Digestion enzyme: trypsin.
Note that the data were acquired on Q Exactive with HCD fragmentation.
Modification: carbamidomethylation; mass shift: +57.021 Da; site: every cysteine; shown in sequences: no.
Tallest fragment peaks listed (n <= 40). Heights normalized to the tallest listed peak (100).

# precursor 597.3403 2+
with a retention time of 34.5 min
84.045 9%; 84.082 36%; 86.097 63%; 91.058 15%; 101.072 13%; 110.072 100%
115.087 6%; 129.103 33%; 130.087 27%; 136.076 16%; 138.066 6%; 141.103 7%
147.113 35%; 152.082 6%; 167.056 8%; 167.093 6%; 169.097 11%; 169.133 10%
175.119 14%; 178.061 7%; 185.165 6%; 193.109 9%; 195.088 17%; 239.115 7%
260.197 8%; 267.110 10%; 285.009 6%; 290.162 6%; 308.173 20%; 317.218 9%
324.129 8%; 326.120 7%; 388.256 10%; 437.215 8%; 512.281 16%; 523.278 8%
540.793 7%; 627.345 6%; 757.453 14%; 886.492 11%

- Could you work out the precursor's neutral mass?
  From (m/z − 1.00728) × 2 we get 1192.666 Da.

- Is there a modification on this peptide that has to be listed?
  The answer is no.

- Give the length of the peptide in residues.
  Residues: 11.

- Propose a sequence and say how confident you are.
  LGHELQQAGLK
Estimated probability: 99%

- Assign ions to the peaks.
  147.113: y1
260.197: y2
317.218: y3
388.256: y4
757.453: y7
886.492: y8
512.281: y9++
540.793: y10++
308.173: b3
437.215: b4
129.103: y1-H2O
130.087: y1-NH3
627.345: y6-NH3
290.162: b3-H2O
167.093: int(GH-CO)
195.088: int(GH)
239.115: int(HE-CO)
267.110: int(HE)
324.129: int(GHE)
84.045: Imm-E-H2O
84.082: Imm-K-NH3
86.097: Imm-L/I
101.072: Imm-Q
110.072: Imm-H

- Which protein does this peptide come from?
  Nuclear mitotic apparatus protein 1 (NUMA1, Q14980), residues 1655 to 1665.

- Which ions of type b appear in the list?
  b3 and b4.